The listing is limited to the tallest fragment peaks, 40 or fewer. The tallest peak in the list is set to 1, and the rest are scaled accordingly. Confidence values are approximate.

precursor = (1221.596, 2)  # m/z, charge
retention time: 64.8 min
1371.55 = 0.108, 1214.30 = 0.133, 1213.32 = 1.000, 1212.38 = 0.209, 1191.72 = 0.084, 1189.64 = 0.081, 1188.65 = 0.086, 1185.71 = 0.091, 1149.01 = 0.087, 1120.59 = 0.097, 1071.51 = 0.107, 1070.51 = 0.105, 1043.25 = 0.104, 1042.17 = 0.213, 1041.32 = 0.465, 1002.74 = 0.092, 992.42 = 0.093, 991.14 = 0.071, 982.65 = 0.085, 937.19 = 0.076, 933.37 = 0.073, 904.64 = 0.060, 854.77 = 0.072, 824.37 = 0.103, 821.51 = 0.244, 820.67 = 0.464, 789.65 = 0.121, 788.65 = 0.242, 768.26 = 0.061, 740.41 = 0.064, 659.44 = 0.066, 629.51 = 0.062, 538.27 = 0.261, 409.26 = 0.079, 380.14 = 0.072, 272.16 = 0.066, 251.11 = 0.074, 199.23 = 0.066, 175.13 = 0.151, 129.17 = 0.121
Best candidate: NRNFYELSPHIFALSDEAYR - strong, 90%
Modified residues: none; Chemical formula: C111H160N30O33; Share of listed intensity explained: 18%; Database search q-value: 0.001; Taxon: Mus musculus; Order not fixed by the main ion series: N1-E6, L7-I11, F12-L14, S15-D16, A18-Y19
Fragment ions:
mz,ion
175.13,y1
409.26,y3
538.27,y4
740.41,y6
1071.51,y9
824.37,b6
1371.55,b11
1212.38,prec-H2O++

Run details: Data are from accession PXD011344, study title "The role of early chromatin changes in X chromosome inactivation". Origin (species): Mus musculus. Conditions of this sample: strain: TX1072 female embryonic stem cell line or derived clone; material: embryonic stem cell nuclear extract; extract: anti-FLAG immunoprecipitation, on-bead digest. Enzymatic digestion was performed using trypsin. Fragmentation by HCD; spectra measured on Orbitrap Fusion. Fragment m/z values are accurate only to about 0.5.